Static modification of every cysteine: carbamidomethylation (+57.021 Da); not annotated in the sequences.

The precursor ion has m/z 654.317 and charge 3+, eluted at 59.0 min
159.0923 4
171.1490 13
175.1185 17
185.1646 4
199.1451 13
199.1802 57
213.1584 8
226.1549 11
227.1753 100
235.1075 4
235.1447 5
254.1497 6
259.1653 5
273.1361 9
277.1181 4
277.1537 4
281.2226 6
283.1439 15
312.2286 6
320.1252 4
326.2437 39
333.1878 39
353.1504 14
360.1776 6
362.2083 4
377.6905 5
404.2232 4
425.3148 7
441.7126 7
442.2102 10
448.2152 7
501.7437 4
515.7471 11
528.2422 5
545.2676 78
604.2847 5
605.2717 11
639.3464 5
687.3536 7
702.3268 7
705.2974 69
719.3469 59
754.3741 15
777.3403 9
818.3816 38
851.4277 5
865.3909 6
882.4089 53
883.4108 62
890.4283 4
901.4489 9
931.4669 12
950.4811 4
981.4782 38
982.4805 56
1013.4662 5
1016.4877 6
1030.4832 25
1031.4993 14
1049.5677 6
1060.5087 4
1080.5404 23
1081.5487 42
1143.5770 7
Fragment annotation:
175.1185 y1
333.1878 y3
448.2152 y4
545.2676 y5
273.1361 y5²⁺
705.2974 y6
353.1504 y6²⁺
818.3816 y7
931.4669 y8
1060.5087 y9
254.1497 b2
639.3464 b5
754.3741 b6
377.6905 b6²⁺
901.4489 b7
1030.4832 b8
515.7471 b8²⁺
1143.5770 b9
528.2422 y5-NH3
1013.4662 b8-NH3
226.1549 a2
Possible peptides:
#1 [+26.0157]-NLKQEDFELLCPDGTR, probability 80%
#2 none of these, probability 20%
Observed mass: 1959.929 Da

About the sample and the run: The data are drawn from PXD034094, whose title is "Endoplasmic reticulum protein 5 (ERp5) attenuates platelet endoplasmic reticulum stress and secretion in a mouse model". The material is from Mus musculus. The sample: genotype: wild type; material: platelet releasate; treatment: thrombin 0.5 U/ml; time: 5 min; sex: male. Cleaved with trypsin. Measured on Q Exactive HF (HCD).